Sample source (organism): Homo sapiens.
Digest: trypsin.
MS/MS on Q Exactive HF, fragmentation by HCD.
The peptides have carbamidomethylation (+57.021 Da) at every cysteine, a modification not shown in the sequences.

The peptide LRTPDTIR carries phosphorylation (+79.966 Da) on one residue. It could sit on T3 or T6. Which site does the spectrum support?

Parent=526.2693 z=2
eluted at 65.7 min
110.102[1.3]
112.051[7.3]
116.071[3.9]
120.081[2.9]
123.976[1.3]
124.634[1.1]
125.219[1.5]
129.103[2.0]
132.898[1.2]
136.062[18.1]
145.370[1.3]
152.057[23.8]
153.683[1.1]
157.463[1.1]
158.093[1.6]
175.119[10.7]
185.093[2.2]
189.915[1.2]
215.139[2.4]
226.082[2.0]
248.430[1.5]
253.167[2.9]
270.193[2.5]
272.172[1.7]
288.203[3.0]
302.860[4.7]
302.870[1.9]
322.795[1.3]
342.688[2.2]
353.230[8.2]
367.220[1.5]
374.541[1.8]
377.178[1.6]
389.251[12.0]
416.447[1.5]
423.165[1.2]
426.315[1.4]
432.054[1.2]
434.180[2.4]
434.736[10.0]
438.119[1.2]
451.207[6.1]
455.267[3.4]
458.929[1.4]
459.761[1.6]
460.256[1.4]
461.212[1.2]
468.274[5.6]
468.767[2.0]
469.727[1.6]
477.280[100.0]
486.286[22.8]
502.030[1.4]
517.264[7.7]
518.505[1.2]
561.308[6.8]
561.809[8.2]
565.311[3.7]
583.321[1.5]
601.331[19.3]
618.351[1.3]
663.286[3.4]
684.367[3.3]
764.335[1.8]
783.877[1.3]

The observation of y3 at 389.251 and y5 at 601.331 is consistent with T3 and inconsistent with T6. It is on T3, making the peptide LRT(ph)PDTIR.

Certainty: 99%
Explained peaks: 158.093 = y1-NH3, 175.119 = y1, 215.139 = int(TI), 253.167 = b2-NH3, 270.193 = b2, 288.203 = y2, 342.688 = y6-H3PO4(2+), 353.230 = b3-H3PO4, 389.251 = y3, 434.180 = b3-NH3, 451.207 = b3, 461.212 = y7-NH3(2+), 469.727 = y7(2+), 477.280 = p-H3PO4(2+), 517.264 = p-H2O(2+), 565.311 = b5-H3PO4, 583.321 = y5-H2O, 601.331 = y5, 663.286 = b5, 684.367 = y6-H3PO4, 764.335 = b6